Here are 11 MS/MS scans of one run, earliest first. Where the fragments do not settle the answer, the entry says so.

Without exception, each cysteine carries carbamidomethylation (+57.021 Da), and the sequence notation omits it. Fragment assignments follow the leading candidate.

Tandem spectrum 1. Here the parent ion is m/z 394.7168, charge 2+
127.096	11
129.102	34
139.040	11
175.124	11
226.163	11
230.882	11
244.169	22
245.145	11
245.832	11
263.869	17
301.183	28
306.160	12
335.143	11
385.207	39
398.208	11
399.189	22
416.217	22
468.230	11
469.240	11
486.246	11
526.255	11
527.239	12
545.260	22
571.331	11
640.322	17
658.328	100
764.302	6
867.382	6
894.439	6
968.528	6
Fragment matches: -
Leading candidate: none found

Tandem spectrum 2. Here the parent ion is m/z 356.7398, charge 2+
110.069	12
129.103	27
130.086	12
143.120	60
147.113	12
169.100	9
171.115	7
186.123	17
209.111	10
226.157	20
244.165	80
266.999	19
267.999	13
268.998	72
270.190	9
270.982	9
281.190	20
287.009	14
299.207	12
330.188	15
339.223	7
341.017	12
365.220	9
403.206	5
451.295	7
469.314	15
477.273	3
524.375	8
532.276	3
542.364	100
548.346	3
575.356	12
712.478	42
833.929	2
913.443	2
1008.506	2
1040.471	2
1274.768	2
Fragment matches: 147.113 (y1), 244.165 (y2), 542.364 (y5), 171.115 (b2), 469.314 (b5), 129.103 (y1-H2O), 130.086 (y1-NH3), 451.295 (b5-H2O), 226.157 (b5-H2O(2+)), 548.346 (b6-H2O), 143.120 (a2), 186.123 (int GK), 299.207 (int LGK)
Leading candidate: GLGKLPK
Match confidence: outside chance, 25%
Alternative assignments: another sequence or form - favoured, 75%

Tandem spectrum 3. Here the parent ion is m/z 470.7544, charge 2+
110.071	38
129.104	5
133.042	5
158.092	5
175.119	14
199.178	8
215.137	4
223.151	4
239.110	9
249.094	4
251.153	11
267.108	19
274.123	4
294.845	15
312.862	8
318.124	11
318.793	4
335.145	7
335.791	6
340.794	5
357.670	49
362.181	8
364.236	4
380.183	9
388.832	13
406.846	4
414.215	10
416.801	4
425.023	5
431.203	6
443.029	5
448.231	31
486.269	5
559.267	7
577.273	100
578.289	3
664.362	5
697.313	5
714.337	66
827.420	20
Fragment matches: 175.119 (y1), 448.231 (y3), 577.273 (y4), 714.337 (y5), 357.670 (y5(2+)), 827.420 (y6), 414.215 (y6(2+)), 364.236 (b3), 158.092 (y1-NH3), 431.203 (y3-NH3), 559.267 (y4-H2O), 697.313 (y5-NH3), 199.178 (a2), 267.108 (int HE), 274.123 (int CL), 110.071 (imm(H)), 133.042 (imm(C(cam)))
Leading candidate: LLHECLR
Match confidence: probable, 95%
Mods: only the fixed ones; Theoretical neutral mass: 939.4960 Da; Bonds covered: 5 of 6; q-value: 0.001; From protein: EF-hand domain-containing protein (PPP2R3B, A0A5F9DIB8)

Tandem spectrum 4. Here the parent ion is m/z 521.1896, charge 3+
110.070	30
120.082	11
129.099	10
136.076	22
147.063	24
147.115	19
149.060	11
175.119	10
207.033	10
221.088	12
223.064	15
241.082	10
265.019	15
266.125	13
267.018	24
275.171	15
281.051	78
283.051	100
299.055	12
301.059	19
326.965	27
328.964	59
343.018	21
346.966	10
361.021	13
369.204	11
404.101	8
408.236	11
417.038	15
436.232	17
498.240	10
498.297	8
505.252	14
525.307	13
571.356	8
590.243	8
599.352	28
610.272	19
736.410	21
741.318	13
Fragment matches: -
Leading candidate: not identified

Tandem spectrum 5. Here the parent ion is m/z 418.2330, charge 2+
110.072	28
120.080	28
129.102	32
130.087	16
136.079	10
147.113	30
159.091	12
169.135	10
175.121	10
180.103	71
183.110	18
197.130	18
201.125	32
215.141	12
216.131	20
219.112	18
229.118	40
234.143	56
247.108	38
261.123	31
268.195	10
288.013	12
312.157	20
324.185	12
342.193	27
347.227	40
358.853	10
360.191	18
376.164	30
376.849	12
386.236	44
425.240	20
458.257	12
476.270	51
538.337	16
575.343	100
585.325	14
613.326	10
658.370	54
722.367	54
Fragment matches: 147.113 (y1), 234.143 (y2), 347.227 (y3), 476.270 (y4), 575.343 (y5), 722.367 (y6), 261.123 (b2), 360.191 (b3), 129.102 (y1-H2O), 130.087 (y1-NH3), 216.131 (y2-H2O), 458.257 (y4-H2O), 658.370 (y6-CH4SO), 425.240 (b4-CH4SO)
Leading candidate: LM[Oxidation]VELSK
Match confidence: favoured, 70%
Alternative assignments: M[Oxidation]LVELSK - outside chance, 25%

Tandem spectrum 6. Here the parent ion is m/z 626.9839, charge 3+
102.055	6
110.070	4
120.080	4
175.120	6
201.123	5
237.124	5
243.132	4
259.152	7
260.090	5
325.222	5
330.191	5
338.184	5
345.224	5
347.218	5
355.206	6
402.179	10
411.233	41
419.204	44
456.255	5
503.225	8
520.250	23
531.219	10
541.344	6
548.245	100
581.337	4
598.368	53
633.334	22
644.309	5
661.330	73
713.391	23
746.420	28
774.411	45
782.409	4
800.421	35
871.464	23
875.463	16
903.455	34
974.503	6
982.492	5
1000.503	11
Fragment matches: -
Leading candidate: unknown

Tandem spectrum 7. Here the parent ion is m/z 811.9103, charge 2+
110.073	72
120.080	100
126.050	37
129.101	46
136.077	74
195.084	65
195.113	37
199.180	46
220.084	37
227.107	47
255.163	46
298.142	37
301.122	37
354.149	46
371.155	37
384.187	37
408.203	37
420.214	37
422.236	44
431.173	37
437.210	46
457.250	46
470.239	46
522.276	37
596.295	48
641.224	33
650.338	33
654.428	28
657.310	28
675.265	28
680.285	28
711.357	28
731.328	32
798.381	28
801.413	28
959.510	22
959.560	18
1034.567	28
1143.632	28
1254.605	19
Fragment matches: -
Leading candidate: not identified

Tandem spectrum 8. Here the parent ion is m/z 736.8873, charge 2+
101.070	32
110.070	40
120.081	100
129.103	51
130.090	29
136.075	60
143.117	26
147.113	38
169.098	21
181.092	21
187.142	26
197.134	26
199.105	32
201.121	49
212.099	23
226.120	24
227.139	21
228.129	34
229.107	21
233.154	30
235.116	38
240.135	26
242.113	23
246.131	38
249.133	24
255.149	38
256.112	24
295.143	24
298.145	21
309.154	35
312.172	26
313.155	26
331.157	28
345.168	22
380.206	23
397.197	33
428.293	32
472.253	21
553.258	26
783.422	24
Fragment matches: -
Leading candidate: unidentified

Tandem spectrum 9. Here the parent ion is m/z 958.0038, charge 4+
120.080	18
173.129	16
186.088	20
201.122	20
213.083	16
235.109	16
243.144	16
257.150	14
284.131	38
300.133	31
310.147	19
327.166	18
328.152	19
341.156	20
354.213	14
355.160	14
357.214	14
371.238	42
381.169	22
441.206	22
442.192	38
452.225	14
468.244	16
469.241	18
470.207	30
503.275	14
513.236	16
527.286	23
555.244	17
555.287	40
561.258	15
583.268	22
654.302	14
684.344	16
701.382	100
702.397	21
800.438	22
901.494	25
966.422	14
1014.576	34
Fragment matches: -
Leading candidate: no reliable match

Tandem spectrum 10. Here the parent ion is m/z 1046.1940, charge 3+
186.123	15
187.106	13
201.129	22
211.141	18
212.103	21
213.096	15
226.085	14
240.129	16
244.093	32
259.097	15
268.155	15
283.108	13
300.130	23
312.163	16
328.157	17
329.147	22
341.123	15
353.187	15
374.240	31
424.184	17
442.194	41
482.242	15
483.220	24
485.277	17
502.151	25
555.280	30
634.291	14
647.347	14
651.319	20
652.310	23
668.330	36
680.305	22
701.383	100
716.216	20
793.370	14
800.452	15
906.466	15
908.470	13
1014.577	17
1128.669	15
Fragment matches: -
Leading candidate: none found

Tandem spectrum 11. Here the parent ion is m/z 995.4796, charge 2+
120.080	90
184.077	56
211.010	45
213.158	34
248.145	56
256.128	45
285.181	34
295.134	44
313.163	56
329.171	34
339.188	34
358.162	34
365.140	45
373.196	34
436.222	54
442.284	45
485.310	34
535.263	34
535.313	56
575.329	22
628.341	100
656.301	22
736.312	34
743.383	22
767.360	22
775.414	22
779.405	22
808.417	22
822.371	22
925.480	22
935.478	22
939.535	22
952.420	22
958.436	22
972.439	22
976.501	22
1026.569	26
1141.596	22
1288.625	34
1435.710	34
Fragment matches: -
Leading candidate: unknown

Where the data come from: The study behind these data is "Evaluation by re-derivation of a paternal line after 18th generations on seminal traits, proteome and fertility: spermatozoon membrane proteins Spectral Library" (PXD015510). The sample analysed here came from Oryctolagus cuniculus cuniculus. The study asks whether 18 generations of selection for daily growth in a paternal rabbit line changed seminal traits, seminal plasma and sperm proteome, and fertility, comparing two groups re-derived from vitrified embryos. This dataset is the spectral library for spermatozoon membrane proteins, built from a pool of all membrane samples. The sample: strain: paternal line R; material: spermatozoa. The digest was prepared with trypsin. Data acquired on TripleTOF 5600.